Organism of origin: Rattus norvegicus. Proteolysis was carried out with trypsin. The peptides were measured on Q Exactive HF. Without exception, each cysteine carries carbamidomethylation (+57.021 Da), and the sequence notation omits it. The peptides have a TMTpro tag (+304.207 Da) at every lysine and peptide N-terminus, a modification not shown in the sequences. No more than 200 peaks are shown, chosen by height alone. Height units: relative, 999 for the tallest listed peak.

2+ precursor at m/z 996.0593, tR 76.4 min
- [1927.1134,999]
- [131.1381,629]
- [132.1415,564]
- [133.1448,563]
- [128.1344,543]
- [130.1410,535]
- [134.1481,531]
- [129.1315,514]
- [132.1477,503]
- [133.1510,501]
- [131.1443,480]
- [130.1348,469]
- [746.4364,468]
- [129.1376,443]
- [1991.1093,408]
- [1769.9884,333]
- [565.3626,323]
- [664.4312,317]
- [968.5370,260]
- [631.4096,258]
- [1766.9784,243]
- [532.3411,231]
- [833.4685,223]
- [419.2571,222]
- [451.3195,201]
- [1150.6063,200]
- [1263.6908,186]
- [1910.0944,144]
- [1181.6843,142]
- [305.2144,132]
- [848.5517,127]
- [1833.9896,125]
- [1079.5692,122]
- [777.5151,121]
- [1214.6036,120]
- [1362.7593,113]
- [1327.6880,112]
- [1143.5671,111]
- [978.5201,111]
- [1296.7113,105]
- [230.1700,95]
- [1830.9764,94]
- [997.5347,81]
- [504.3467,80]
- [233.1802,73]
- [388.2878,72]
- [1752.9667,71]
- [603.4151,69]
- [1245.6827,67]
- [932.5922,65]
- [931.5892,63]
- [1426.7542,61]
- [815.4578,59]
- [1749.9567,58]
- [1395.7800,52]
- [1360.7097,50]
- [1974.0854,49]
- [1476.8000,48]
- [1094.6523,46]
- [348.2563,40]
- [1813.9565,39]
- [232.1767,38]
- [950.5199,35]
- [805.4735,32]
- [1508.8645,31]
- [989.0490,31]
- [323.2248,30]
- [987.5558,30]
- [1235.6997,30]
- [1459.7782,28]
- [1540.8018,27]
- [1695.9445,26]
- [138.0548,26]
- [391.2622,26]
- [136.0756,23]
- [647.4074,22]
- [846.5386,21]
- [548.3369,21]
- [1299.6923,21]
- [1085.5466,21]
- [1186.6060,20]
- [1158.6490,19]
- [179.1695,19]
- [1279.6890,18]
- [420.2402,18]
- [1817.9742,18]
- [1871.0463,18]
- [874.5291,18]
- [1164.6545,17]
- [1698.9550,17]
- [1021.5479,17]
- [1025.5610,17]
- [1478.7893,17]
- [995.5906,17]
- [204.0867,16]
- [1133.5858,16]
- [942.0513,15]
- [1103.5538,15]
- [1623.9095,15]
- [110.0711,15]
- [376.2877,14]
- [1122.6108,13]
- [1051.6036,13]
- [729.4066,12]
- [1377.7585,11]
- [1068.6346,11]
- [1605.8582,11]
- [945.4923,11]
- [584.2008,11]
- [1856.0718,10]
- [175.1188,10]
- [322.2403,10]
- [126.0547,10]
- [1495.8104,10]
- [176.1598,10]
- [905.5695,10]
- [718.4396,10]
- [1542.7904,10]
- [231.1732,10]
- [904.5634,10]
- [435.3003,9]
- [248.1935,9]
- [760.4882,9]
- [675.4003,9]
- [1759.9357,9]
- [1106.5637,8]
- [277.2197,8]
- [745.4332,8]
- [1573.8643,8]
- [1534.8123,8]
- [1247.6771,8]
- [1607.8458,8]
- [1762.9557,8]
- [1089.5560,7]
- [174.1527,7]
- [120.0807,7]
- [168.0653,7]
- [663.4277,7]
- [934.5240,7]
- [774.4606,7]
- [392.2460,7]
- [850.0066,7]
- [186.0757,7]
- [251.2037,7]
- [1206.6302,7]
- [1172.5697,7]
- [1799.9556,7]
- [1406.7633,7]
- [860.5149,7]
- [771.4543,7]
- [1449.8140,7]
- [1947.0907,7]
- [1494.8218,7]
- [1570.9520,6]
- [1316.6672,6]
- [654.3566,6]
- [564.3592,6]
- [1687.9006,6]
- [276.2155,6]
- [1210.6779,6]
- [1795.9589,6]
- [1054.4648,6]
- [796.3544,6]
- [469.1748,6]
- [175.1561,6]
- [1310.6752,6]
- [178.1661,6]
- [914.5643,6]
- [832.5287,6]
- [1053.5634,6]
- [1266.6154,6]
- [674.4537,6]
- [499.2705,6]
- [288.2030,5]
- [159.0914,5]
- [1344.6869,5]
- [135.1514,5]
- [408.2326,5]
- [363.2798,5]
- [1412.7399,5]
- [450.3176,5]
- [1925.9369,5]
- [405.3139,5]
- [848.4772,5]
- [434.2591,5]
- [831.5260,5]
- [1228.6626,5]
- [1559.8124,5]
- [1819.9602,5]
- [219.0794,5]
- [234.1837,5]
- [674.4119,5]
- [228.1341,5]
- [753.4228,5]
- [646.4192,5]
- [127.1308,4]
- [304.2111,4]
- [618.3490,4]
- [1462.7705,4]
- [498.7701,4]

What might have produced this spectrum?
* NLVDSYM(+15.99)AIVNK [99%]

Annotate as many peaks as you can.
mz,ion
451.3195,y1
565.3626,y2
664.4312,y3
777.5151,y4
848.5517,y5
1158.6490,y7
1245.6827,y8
1360.7097,y9
1459.7782,y10
419.2571,b1
532.3411,b2
631.4096,b3
746.4364,b4
833.4685,b5
1143.5671,b7
1214.6036,b8
1327.6880,b9
1426.7542,b10
1540.8018,b11
548.3369,y2-NH3
646.4192,y3-H2O
647.4074,y3-NH3
760.4882,y4-NH3
831.5260,y5-NH3
931.5892,y6-CH4SO
1094.6523,y7-CH4SO
1181.6843,y8-CH4SO
1228.6626,y8-NH3
1296.7113,y9-CH4SO
1395.7800,y10-CH4SO
1508.8645,y11-CH4SO
729.4066,b4-NH3
815.4578,b5-H2O
978.5201,b6-H2O
1079.5692,b7-CH4SO
1150.6063,b8-CH4SO
1263.6908,b9-CH4SO
1362.7593,b10-CH4SO
1476.8000,b11-CH4SO
391.2622,a1
504.3467,a2
603.4151,a3
718.4396,a4
805.4735,a5
1186.6060,a8
1299.6923,a9
1991.1093,parent
219.0794,int(M(+15.99)A)
469.1748,int(SYM(+15.99)A)
136.0756,Imm-Y
305.2144,tag ion
127.1308,reporter
128.1344,reporter
129.1315,reporter
129.1376,reporter
130.1348,reporter
130.1410,reporter
131.1381,reporter
131.1443,reporter
132.1415,reporter
132.1477,reporter
133.1448,reporter
133.1510,reporter
134.1481,reporter
135.1514,reporter
932.5922,y6-CH4SO 13C

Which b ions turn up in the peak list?
b1, b2, b3, b4, b5, b7, b8, b9, b10 and b11.

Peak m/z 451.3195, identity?
The ion at m/z 451.3195 is y1, corresponding to the last residue (K), charge 1+.